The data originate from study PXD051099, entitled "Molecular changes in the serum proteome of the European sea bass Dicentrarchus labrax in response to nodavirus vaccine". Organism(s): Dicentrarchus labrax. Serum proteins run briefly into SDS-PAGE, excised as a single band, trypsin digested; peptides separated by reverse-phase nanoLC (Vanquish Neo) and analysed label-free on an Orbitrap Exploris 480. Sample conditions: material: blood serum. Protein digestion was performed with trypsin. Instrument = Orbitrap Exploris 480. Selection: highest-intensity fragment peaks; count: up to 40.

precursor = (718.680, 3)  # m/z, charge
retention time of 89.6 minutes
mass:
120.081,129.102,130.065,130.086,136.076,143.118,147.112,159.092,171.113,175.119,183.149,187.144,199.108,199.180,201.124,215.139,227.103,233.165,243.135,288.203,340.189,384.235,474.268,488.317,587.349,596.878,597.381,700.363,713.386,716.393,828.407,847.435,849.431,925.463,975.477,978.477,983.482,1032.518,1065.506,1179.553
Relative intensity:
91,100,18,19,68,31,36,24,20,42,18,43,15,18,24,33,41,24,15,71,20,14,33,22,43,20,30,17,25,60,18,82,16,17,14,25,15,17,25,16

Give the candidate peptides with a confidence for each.
1) LKDADAVN[Deamidated]FNSMMEIADLR - 98%

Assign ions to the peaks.
imm(F)	120.081
y7	847.435
y2	288.203
y6	716.393
y5	587.349
y1	175.119
y4	474.268
int. EI-CO	215.139
int. AV-CO	143.118
y8	978.477
y9	1065.506
b7	713.386
b3-NH3	340.189
int. AV	171.113
b8	828.407
y10	1179.553
int. EI	243.135
b9	975.477

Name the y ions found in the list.
y1, y2, y4, y5, y6, y7, y8, y9 and y10.

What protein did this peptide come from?
B30.2/SPRY domain-containing protein (si:ch211-14a17.10, A0A8P4GA14), residues 1238 to 1256.

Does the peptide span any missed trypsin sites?
The sequence shows 1: after K2.

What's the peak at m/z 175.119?
It is y1 at m/z 175.119: the last residue (R), charge 1+.